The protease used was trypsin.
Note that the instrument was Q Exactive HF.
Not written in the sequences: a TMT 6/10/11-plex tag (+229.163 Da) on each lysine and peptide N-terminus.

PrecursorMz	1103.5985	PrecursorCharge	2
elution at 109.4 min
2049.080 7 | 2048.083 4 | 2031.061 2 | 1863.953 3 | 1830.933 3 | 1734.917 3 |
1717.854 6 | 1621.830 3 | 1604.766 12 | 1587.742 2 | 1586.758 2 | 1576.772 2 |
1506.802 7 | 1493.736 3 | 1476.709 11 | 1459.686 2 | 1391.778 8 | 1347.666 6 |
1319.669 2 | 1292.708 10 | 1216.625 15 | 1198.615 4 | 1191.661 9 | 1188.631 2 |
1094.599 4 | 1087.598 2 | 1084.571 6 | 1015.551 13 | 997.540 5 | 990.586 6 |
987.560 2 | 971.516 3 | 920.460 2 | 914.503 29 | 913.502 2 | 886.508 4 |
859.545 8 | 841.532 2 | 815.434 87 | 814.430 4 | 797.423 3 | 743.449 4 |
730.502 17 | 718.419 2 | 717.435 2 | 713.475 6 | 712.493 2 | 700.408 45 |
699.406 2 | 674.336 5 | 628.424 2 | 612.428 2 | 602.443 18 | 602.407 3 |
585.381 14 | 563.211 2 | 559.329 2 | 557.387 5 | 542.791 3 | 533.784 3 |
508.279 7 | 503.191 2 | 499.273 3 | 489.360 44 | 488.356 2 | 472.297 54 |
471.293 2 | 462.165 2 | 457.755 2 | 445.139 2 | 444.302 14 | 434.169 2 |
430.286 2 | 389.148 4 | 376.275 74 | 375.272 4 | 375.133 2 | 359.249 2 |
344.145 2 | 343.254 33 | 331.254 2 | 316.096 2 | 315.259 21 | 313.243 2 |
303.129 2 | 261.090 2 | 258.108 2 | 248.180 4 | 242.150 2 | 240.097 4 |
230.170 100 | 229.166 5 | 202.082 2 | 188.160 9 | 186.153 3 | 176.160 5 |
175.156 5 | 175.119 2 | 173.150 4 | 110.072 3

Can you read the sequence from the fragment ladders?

Precursor record: m/z 1103.5985 | charge 2+ | neutral mass 2205.182 Da.

We read the y series from the C-terminus, starting from water plus a proton (19.018):
y1 376.275: +357.257 = K(+229.16)
y2 489.360: +113.085 = L/I
y3 602.443: +113.083 = L/I
y4 730.502: +128.059 = Q
y5 859.545: +129.043 = E
y6 990.586: +131.041 = M
y8 1191.661: +201.075 = a gap that could be N + S
y9 1292.708: +101.047 = T
y10 1391.778: +99.070 = V
y11 1506.802: +115.024 = D
y12 1621.830: +115.028 = D
y13 1734.917: +113.087 = L/I
y14 1863.953: +129.036 = E
Interval from the last y ion to the full peptide (MH+): 342.24 = L/I with the terminal +229.16

b ions: N-terminus first, starting mass one proton (1.007):
b1 343.254: +342.247 = L/I with the terminal +229.16
b2 472.297: +129.043 = E
b3 585.381: +113.084 = L/I
b4 700.408: +115.027 = D
b5 815.434: +115.026 = D
b6 914.503: +99.069 = V
b7 1015.551: +101.048 = T
b9 1216.625: +201.074 = a gap that could be N + S
b10 1347.666: +131.041 = M
b11 1476.709: +129.043 = E
b12 1604.766: +128.057 = Q
b13 1717.854: +113.088 = L/I
b14 1830.933: +113.079 = L/I
The gap from the last b ion to the whole peptide (MH+, less water) is 357.25, which corresponds to K(+229.16)

Putting the steps together: LELDDVT(201.074 Da)MEQLLK. This is not a full sequence. Leu and Ile weigh the same, so both are written L.

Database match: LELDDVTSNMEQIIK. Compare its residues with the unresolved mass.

201.074 = SN (calculated 201.075)
Its calculated mass is 2205.197 Da, and the precursor gives 2205.182.

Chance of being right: 0.99
Peaks accounted for: 376.275 (y1 +K) | 489.360 (y2 +I) | 602.443 (y3 +I) | 730.502 (y4 +Q) | 859.545 (y5 +E) | 990.586 (y6 +M) | 1191.661 (y8 +SN) | 1292.708 (y9 +T) | 1391.778 (y10 +V) | 1506.802 (y11 +D) | 1621.830 (y12 +D) | 1734.917 (y13 +L) | 1863.953 (y14 +E) | 343.254 (b1 +L) | 472.297 (b2 +E) | 585.381 (b3 +L) | 700.408 (b4 +D) | 815.434 (b5 +D) | 914.503 (b6 +V) | 1015.551 (b7 +T) | 1216.625 (b9 +SN) | 1347.666 (b10 +M) | 1476.709 (b11 +E) | 1604.766 (b12 +Q) | 1717.854 (b13 +I) | 1830.933 (b14 +I) | 359.249 (y1-NH3) | 712.493 (y4-H2O) | 713.475 (y4-NH3) | 841.532 (y5-H2O) | 1087.598 (y7-NH3) | 797.423 (b5-H2O) | 997.540 (b7-H2O) | 1084.571 (b8-H2O) | 1198.615 (b9-H2O) | 1459.686 (b11-NH3) | 1586.758 (b12-H2O) | 1587.742 (b12-NH3) | 315.259 (a1) | 444.302 (a2) | 557.387 (a3) | 886.508 (a6) | 987.560 (a7) | 1188.631 (a9) | 1319.669 (a10) | 1576.772 (a12) | 1094.599 (precursor-H2O^2+) | 202.082 (internal SN) | 240.097 (internal EQ-H2O) | 242.150 (internal QI) | 258.108 (internal EQ) | 261.090 (internal ME) | 303.129 (internal TSN) | 344.145 (internal LDD) | 375.133 (internal NME) | 389.148 (internal MEQ) | 434.169 (internal TSNM) | 462.165 (internal SNME) | 503.191 (internal NMEQ) | 230.170 (whole tag)